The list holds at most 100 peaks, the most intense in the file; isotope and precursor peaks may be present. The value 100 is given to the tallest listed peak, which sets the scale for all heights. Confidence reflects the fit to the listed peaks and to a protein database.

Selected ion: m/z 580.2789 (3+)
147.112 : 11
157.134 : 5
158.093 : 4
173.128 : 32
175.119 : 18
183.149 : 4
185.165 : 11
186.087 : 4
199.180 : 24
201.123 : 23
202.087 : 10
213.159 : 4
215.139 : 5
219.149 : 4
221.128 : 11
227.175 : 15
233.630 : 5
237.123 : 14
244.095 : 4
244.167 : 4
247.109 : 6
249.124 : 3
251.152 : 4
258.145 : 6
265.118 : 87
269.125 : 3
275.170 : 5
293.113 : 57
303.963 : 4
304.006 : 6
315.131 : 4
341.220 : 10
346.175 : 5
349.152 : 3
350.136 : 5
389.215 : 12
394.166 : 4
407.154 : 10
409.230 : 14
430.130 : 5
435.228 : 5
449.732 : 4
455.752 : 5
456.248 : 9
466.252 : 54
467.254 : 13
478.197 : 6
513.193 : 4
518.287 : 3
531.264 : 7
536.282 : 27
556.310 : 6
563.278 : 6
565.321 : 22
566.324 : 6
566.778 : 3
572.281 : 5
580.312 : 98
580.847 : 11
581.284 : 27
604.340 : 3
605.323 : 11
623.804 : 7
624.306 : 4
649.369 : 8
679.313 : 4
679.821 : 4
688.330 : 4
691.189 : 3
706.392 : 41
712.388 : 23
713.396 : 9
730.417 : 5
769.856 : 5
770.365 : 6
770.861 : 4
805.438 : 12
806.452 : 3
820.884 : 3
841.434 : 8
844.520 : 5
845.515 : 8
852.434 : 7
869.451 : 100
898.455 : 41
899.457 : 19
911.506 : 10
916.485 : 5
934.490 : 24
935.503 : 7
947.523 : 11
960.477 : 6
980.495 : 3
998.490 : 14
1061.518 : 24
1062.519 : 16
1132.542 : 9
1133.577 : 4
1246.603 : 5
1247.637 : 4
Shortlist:
* VTYENAYGEFVGPHR (confidence 99%)
Modified residues: none
Monoisotopic mass: 1737.8111 Da
Explained intensity: 34%
Backbone bonds with an ion: 12 of 14
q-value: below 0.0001
From protein: Thioredoxin reductase 1, cytoplasmic (TXNRD1, O62768)
Location: 125-139
Protein's organism: Bos taurus
What each peak is: 466.252 -> y4 | 898.455 -> y8 | 173.128 -> a2 | 1061.518 -> y9 | 201.123 -> b2 | 712.388 -> y6 | 565.321 -> y5 | 899.457 -> y8 iso1 | 175.119 -> y1 | 1062.519 -> y9 iso1 | 409.230 -> y3 | 467.254 -> y4 iso1 | 407.154 -> int. YEN | 1132.542 -> y10 | 713.396 -> y6 iso1 | 841.434 -> y7 | 623.804 -> y11²⁺ | 531.264 -> y9²⁺ | 566.324 -> y5 iso1 | 478.197 -> int. YENA | 770.365 -> y13²⁺ iso1 | 350.136 -> int. YGE | 233.630 -> y4²⁺ | 1246.603 -> y11 | 769.856 -> y13²⁺ | 346.175 -> b3-H2O | 449.732 -> y8²⁺ | 679.821 -> y12-NH3²⁺ | 679.313 -> y12-H2O²⁺ | 770.861 -> y13²⁺ iso2 | 624.306 -> y11²⁺ iso1 | 688.330 -> y12²⁺ | 315.131 -> int. ENA | 158.093 -> y1-NH3 | 349.152 -> int. NAY | 566.778 -> y10²⁺

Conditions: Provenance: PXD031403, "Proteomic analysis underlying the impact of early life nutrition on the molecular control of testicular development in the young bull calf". The sample derives from Bos taurus. Conditions of this sample: material: testes parenchyma. The digesting enzyme was trypsin. Mass spectrometer Q Exactive, fragmentation HCD.